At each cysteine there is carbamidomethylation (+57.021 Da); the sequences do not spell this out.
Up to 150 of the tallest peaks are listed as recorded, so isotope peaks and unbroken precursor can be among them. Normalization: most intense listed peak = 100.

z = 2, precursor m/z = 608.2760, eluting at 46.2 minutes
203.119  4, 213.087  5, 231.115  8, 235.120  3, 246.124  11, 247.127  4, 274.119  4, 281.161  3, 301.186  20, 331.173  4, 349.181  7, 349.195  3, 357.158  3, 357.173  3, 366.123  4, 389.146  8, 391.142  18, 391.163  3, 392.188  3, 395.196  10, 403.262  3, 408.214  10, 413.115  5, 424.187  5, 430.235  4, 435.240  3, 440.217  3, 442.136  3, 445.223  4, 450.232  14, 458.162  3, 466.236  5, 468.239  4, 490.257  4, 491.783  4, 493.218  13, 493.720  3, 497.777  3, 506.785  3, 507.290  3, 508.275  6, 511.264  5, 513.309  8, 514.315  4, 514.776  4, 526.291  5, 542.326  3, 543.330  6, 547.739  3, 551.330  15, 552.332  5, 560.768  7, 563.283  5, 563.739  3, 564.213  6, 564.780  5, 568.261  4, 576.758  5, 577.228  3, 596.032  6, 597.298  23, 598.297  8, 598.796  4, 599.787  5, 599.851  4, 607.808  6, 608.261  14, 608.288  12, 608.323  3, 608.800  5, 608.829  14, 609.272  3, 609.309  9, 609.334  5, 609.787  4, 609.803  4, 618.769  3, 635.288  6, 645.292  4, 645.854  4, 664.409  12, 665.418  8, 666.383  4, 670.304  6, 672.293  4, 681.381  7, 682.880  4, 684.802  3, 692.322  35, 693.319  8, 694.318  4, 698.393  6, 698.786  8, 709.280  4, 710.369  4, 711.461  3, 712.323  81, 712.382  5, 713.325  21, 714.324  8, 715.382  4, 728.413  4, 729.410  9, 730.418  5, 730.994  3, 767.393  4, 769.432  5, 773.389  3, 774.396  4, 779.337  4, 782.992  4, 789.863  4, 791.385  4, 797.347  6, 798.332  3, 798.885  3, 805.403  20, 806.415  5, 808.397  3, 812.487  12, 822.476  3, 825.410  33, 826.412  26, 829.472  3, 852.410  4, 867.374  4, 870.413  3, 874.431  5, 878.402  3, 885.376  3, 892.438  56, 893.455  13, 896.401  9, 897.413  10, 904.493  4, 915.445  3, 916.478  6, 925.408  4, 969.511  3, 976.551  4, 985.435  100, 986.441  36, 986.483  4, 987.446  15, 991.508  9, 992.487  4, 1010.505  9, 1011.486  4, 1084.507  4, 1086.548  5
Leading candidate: MVCLDFTSSR
Assignment confidence: 99%
Molecular formula: C50H82N14O17S2 | Monoisotopic mass: 1214.5424 Da | Mass error: -4.1 ppm | Matched intensity: 36% | Backbone bonds with an ion: 7 of 9 | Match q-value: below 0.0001 | Protein: E3 ubiquitin-protein ligase DTX3L (DTX3L, Q8TDB6) | Location: 274-283 | Species: Homo sapiens | Neutral mass: 1214.537 Da | Cleavage: one end was not made by the enzyme | Order not fixed by the main ion series: S8-R10
Fragment matches: 985.44: y(8); 712.32: y(6); 986.44: y(8) M+1; 825.41: y(7); 826.41: y(7) M+1; 597.30: y(5); 713.33: y(6) M+1; 391.14: b(3); 987.45: y(8) M+2; 450.23: y(4); 493.22: y(8)++; 389.15: CLD internal; 714.32: y(6) M+2; 598.30: y(5) M+1; 231.12: b(2); 349.18: y(3); 867.37: b(7); 203.12: a(2); 331.17: y(3)-H2O; 1084.51: y(9); 493.72: y(8)++ M+1

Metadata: The specimen is from Homo sapiens. Conditions of this sample: material: esophagogastric junction tissue. Cleavage enzyme: trypsin. MS/MS acquired on autoflex.